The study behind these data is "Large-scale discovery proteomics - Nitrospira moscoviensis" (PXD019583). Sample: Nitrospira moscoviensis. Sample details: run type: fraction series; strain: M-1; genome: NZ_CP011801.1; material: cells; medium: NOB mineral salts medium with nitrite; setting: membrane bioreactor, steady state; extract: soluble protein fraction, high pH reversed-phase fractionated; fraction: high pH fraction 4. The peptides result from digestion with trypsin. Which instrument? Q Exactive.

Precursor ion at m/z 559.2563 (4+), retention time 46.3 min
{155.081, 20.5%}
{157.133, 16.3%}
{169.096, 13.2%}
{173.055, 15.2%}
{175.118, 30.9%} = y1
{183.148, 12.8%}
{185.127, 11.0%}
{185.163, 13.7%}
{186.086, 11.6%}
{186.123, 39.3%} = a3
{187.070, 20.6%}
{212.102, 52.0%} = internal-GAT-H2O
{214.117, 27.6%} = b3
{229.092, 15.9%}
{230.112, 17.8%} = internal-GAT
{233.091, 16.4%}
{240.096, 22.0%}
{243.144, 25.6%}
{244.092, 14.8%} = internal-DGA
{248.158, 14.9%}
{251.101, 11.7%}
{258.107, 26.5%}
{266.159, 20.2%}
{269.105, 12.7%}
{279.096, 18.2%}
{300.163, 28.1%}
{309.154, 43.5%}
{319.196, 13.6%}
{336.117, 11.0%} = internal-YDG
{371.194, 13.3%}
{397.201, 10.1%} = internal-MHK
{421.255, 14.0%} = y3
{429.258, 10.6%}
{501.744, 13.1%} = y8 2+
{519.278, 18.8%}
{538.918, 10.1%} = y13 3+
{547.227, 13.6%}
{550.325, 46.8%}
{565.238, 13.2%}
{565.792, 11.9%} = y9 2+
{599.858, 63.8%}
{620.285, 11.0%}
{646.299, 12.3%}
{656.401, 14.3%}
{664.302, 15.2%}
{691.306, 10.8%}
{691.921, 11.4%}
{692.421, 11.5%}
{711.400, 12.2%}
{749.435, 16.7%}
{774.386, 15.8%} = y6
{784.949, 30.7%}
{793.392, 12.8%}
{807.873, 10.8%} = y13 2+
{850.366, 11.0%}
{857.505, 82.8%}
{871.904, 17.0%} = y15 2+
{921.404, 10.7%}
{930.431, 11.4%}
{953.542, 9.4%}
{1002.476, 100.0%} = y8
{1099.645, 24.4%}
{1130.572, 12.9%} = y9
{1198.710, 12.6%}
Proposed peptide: GGVYDGATDMHKPMSHEFVR 0.90
Elemental formula: C96H144N28O30S2
Mass error: -3.7 ppm
Backbone bonds with an ion: 8 of 19
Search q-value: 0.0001
From protein: Putative NiFe hydrogenase large subunit (NITMOv2_1640, A0A088NAA0)
Position in protein: 285-304
Organism: Nitrospira moscoviensis
Observed mass: 2232.996 Da
Residues the ladder does not order: G1-V3, Y4-D5, G6-A7, T8-H11, P13-M14, S15-E17, F18-V19